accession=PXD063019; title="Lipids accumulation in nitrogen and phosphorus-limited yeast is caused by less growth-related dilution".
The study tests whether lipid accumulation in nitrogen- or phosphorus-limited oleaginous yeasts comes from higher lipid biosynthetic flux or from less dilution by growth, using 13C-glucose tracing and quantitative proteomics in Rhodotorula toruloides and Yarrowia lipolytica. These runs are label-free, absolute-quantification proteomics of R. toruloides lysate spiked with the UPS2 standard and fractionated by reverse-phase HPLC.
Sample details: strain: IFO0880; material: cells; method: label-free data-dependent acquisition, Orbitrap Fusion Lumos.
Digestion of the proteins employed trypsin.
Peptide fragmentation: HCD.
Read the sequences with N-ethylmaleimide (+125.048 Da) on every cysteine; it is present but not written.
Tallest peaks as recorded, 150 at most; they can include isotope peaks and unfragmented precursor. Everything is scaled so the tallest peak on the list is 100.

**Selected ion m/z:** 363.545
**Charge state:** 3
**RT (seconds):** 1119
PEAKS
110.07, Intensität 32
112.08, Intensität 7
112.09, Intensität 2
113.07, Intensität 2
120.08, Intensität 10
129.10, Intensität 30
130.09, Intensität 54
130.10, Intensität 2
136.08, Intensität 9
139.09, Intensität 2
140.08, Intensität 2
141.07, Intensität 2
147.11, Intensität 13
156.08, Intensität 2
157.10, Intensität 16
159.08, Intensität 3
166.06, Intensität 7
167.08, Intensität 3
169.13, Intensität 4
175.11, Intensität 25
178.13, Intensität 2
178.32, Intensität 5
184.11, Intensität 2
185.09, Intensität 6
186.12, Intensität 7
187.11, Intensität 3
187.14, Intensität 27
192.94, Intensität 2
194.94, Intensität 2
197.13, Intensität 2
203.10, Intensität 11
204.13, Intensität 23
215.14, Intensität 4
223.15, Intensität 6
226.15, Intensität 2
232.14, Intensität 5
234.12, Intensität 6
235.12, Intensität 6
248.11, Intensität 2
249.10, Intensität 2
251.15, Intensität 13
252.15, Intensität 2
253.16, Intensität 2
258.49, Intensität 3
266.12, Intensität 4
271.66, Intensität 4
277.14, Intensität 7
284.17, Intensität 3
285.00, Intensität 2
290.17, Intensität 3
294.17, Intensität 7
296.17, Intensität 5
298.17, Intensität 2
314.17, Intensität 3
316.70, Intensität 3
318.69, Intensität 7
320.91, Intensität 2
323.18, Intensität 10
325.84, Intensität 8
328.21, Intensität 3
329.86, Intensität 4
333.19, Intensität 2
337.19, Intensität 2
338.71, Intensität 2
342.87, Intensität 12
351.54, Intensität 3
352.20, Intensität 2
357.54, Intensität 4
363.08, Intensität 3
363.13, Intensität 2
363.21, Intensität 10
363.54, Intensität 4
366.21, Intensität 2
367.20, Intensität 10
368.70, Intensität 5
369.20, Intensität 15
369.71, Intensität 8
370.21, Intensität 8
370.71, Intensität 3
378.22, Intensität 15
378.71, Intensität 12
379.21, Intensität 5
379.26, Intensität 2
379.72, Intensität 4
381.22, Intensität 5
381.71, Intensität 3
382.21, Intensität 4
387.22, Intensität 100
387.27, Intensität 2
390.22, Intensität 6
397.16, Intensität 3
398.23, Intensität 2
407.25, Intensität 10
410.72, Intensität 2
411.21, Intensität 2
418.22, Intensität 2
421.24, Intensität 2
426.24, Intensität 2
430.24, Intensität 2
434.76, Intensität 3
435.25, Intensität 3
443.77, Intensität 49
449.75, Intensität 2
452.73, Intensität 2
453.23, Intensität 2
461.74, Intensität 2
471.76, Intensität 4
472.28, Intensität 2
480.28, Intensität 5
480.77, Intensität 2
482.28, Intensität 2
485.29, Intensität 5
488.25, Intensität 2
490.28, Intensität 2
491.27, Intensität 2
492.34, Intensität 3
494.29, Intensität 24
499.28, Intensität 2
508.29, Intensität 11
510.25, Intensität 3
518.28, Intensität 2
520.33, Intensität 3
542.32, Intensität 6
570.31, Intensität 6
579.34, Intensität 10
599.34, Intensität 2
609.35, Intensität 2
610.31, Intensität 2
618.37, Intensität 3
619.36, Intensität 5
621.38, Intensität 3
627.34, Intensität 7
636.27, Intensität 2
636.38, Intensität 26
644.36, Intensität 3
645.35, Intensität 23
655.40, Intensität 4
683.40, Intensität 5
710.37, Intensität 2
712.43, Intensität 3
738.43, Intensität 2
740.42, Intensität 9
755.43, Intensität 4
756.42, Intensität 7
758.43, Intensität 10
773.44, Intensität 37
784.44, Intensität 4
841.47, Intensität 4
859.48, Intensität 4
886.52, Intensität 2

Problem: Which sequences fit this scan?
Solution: TTLHRIYGK, probability 99%

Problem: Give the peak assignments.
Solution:
- 147.11: y1+
- 204.13: y2+
- 367.20: y3+
- 480.28: y4+
- 636.38: y5+
- 318.69: y5++
- 773.44: y6+
- 387.22: y6++
- 258.49: y6+++
- 886.52: y7+
- 443.77: y7++
- 494.29: y8++
- 329.86: y8+++
- 203.10: b2+
- 609.35: b5+
- 471.76: b8++
- 129.10: y1-H2O+
- 130.09: y1-NH3+
- 186.12: y2-H2O+
- 187.11: y2-NH3+
- 619.36: y5-NH3+
- 378.71: y6-NH3++
- 485.29: y8-H2O++
- 185.09: b2-H2O+
- 298.17: b3-H2O+
- 296.17: b5-H2O++
- 175.11: a2+
- 357.54: p-H2O+++
- 363.54: p+++
- 187.14: internal-TL-CO
- 197.13: internal-TL-H2O
- 215.14: internal-TL
- 223.15: internal-LH-CO
- 251.15: internal-LH
- 294.17: internal-HR
- 352.20: internal-TLH
- 407.25: internal-LHR
- 520.33: internal-LHRI
- 570.31: internal-HRIY
- 110.07: immonium H
- 112.09: immonium R-NH3
- 136.08: immonium Y